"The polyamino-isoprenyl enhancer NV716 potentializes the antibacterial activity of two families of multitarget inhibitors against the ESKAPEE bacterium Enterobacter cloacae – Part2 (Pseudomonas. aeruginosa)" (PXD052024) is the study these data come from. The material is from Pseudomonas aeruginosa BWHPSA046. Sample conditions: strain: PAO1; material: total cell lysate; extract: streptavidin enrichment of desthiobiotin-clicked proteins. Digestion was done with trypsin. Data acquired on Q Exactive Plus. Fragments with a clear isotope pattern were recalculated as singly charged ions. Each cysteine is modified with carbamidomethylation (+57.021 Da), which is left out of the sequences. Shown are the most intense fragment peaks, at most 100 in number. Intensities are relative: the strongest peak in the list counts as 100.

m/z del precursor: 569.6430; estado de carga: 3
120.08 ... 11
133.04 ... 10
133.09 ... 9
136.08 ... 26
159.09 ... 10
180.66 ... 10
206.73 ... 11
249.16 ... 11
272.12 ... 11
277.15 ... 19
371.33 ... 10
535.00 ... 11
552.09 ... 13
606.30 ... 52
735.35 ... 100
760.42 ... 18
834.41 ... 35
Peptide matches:
  YLVLAEALVESCLAR (prob. 0.90)
Mods: only the fixed ones
Chemical formula: C76H127N19O23S
Theoretical neutral mass: 1705.9073 Da
Error: -0.1 ppm
Share of listed intensity explained: 77%
Cleavages seen: 5 of 14
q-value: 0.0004
From protein: Isoleucine--tRNA ligase (ileS, Q9HVM4)
Protein's organism: Pseudomonas aeruginosa
Annotation:
133.04: immonium C(cam)
136.08: immonium Y
249.16: a2
272.12: internal-AEA
277.15: b2
606.30: y5
735.35: y6
760.42: b7
834.41: y7